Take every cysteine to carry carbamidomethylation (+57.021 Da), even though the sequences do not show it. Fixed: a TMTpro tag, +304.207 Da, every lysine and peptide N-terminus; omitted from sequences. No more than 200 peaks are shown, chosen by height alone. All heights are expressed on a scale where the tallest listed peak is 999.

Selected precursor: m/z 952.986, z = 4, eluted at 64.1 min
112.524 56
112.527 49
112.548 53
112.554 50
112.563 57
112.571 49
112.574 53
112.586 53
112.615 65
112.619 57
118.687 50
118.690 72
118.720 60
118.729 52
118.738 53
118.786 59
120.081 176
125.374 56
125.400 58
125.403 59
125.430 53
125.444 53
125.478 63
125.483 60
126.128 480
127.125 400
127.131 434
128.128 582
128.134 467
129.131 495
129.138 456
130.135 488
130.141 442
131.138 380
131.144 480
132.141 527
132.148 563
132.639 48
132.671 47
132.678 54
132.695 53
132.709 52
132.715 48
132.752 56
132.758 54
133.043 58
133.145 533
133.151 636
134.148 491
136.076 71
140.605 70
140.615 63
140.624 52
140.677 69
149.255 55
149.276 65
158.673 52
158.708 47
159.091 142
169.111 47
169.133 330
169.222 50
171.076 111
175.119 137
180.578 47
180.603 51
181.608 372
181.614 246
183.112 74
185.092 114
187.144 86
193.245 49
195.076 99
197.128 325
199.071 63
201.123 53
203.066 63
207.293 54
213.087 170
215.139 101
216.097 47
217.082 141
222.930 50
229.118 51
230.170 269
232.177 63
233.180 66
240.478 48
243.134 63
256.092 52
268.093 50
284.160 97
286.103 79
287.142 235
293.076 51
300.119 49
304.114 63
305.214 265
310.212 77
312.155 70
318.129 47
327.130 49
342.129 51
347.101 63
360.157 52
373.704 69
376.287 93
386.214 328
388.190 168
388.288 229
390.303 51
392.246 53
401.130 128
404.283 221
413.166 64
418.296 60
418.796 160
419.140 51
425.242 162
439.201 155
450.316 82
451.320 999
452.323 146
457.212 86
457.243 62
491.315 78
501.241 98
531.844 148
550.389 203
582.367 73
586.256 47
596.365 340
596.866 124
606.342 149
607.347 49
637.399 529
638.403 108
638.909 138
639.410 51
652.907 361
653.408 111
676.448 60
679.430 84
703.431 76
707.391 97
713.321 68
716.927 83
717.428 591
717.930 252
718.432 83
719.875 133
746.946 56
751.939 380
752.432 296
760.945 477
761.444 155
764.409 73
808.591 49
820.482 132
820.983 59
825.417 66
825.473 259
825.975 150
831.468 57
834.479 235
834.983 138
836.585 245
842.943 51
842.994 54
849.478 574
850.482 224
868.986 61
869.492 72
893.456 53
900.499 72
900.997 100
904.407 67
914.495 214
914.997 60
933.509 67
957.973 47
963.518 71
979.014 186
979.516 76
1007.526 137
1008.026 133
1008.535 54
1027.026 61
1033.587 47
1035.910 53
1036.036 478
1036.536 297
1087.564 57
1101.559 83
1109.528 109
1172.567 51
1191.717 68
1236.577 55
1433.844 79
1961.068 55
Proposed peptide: VKPEELESFCEGGMLDSDTLNPDWK
Confidence: 99%
Modifications: only the fixed ones
Molecular formula: C149[13C]21H265N33[15N]6O54S2
Matched intensity: 66%
Cleavages seen: 17 of 24
Source protein: SR-related and CTD-associated factor 4 (SCAF4, O95104)
Order not fixed by the main ion series: P3-E4, L15-L20, P22-D23
Explained peaks: 451.320 is y1; 637.399 is y2; 849.478 is y4; 425.242 is y4^2; 963.518 is y5; 404.283 is b1; 836.585 is b2; 418.796 is b2^2; 531.844 is b4^2; 1191.717 is b5; 596.365 is b5^2; 652.907 is b6^2; 1433.844 is b7; 717.428 is b7^2; 760.945 is b8^2; 834.479 is b9^2; 914.495 is b10^2; 979.014 is b11^2; 1007.526 is b12^2; 1036.036 is b13^2; 1101.559 is b14^2; 831.468 is y4-H2O; 751.939 is b8-H2O^2; 825.473 is b9-H2O^2; 1027.026 is b13-H2O^2; 376.287 is a1; 808.591 is a2; 185.092 is internal PD-CO; 187.144 is internal TL-CO; 197.128 is internal TL-H2O; 199.071 is internal ES-H2O; 201.123 is internal LD-CO; 203.066 is internal DS; 213.087 is internal PD; 215.139 is internal TL; 217.082 is internal ES; 229.118 is internal LD; 243.134 is internal EL; 286.103 is internal SDT-H2O; 304.114 is internal SDT; 327.130 is internal NPD; 347.101 is internal CEG; 360.157 is internal MLD; 419.140 is internal DSDT; 120.081 is immonium F; 133.043 is immonium C(cam); 159.091 is immonium W; 305.214 is whole tag; 126.128 is tag reporter; 127.125 is tag reporter; 127.131 is tag reporter; 128.128 is tag reporter; 128.134 is tag reporter; 129.131 is tag reporter; 129.138 is tag reporter; 130.135 is tag reporter; 130.141 is tag reporter; 131.138 is tag reporter; 131.144 is tag reporter; 132.141 is tag reporter; 132.148 is tag reporter; 133.145 is tag reporter; 133.151 is tag reporter; 134.148 is tag reporter; 452.323 is y1 isotope; 596.866 is b5^2 isotope; 638.403 is y2 isotope; 639.410 is y2 2nd isotope; 653.408 is b6^2 isotope; 717.930 is b7^2 isotope; 718.432 is b7^2 2nd isotope; 761.444 is b8^2 isotope; 825.975 is b9-H2O^2 isotope; 834.983 is b9^2 isotope; 850.482 is y4 isotope; 914.997 is b10^2 isotope; 979.516 is b11^2 isotope; 1008.026 is b12^2 isotope; 1008.535 is b12^2 2nd isotope; 1036.536 is b13^2 isotope

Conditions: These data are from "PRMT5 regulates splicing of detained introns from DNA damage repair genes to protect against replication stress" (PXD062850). organism=Homo sapiens. Conditions of this sample: material: Merkel cell carcinoma cells. The digest was prepared with trypsin. Instrument = Orbitrap Eclipse; fragmentation = HCD.